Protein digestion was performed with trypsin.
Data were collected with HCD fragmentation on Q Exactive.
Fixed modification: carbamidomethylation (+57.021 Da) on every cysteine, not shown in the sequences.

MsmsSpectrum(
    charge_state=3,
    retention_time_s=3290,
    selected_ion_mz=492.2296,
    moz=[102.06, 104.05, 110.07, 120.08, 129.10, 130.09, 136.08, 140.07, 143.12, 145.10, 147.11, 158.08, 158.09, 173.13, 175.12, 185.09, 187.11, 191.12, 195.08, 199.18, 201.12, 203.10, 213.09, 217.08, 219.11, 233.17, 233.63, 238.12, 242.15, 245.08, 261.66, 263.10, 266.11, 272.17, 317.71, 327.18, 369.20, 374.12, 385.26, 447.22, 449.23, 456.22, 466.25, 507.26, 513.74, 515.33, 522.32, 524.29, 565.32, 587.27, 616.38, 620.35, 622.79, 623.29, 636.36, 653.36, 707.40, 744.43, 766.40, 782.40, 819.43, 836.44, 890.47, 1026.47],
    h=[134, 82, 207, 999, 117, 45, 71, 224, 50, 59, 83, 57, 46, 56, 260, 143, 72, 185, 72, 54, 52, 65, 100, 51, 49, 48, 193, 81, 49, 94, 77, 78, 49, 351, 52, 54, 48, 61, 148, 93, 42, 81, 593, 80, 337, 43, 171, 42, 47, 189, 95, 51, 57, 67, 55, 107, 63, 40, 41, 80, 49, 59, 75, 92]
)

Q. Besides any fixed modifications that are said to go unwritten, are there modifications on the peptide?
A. The answer is no.

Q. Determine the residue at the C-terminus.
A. Residue: arginine (R).

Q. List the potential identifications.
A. ETAFDEEMHLPR
Assignment confidence: 99%
Alternatives: nothing close

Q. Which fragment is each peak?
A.
ion	m/z
y(1) +R	175.12
y(2) +P	272.17
y(3) +L	385.26
y(4) +H	522.32
y(4)^2+	261.66
y(5) +M	653.36
y(5)^2+	327.18
y(6) +E	782.40
y(7)^2+ +E	456.22
y(8) +D	1026.47
y(8)^2+	513.74
y(9)^2+ +F	587.27
y(10)^2+ +A	622.79
y(1)-17	158.09
y(7)-18^2+	447.22
b(2)-18	213.09
a(1)	102.06
a(2)	203.10
int AF-28	191.12
int DE-28	217.08
int AF	219.11
int DE	245.08
int FD	263.10
int DEE	374.12
M immonium	104.05
H immonium	110.07
F immonium	120.08
y(10)^2+ iso1	623.29

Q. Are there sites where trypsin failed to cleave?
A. Missed sites: 0.

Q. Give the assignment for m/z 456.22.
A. The peak at m/z 456.22 belongs to y(7)^2+, i.e. the last 7 residues (EEMHLPR), charge 2+.